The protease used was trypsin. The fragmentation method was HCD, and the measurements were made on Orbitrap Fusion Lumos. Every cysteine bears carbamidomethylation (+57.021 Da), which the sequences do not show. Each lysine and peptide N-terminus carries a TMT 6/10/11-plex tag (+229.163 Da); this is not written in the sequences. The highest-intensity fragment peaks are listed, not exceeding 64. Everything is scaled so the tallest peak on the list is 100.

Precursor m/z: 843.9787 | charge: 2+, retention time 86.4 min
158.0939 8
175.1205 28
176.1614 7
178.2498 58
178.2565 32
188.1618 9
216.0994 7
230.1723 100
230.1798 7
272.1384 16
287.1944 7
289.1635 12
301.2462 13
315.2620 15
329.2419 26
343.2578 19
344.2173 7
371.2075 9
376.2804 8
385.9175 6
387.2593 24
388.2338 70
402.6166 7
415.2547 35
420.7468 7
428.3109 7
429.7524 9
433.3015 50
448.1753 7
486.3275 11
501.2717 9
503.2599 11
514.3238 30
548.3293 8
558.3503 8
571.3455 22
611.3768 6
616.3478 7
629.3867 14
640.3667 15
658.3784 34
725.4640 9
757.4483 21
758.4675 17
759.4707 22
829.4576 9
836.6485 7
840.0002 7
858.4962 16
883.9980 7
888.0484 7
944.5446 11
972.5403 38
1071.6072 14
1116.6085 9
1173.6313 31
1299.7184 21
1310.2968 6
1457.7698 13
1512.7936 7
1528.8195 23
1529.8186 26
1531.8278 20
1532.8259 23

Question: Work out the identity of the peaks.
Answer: whole tag 230.1723 | y3 388.2338 | b9 972.5403 | b3 415.2547 | b6 658.3784 | y11 1173.6313 | b4 514.3238 | y1 175.1205 | a3 387.2593 | b5 571.3455 | b12 1299.7184 | b7 757.4483 | b8 858.4962 | y2-NH3 272.1384 | b6-H2O 640.3667 | b10 1071.6072 | y2 289.1635 | y4 503.2599 | a4 486.3275 | a9 944.5446 | y7 829.4576 | y3-NH3 371.2075 | y10 1116.6085 | y1-NH3 158.0939 | y5 616.3478 | b1 287.1944 | b2 344.2173 | int TN 216.0994

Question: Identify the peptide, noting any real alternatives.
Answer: GGAVGSVTNVLDVNR
Posterior probability: 0.99
Other contenders: n/a

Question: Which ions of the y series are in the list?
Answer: y1, y2, y3, y4, y5, y7, y10 and y11.